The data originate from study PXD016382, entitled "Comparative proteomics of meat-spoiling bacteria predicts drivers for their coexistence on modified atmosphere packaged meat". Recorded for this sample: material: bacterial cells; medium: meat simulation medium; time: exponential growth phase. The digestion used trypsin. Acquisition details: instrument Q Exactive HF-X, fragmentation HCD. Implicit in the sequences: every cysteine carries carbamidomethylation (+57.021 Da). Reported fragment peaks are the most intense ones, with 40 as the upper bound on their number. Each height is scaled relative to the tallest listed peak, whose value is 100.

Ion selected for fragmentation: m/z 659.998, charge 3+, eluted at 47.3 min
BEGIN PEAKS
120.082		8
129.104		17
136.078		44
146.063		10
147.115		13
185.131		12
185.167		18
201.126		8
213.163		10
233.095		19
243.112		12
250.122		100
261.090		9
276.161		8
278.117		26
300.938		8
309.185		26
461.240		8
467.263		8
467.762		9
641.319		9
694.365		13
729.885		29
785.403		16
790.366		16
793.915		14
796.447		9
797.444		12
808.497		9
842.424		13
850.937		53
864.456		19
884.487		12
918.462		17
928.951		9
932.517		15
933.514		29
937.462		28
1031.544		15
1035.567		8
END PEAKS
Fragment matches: y1-H2O at 129.104, imm Y at 136.078, y1 at 147.115, int NQ at 243.112, a2 at 250.122, b2-NH3 at 261.090, y2 at 276.161, b2 at 278.117, y4 at 461.240, y12²⁺ at 694.365, y13²⁺ at 729.885, y14-NH3²⁺ at 785.403, y7 at 790.366, y14²⁺ at 793.915, y15-NH3²⁺ at 842.424, y15²⁺ at 850.937, y8 at 918.462, y9 at 1031.544
Proposed sequence: NYNQANEIIKEAENAEK (confident, 99%)
Formula: C83H132N24O32 | Explained intensity: 59% | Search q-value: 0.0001 | Protein: FAD-dependent oxidoreductase (RAK27_07505, A0AAW9JV79) | Neutral mass: 1976.972 Da | Stretches of unproven order: N1-Y2, N6-I8, E11-E13, N14-A15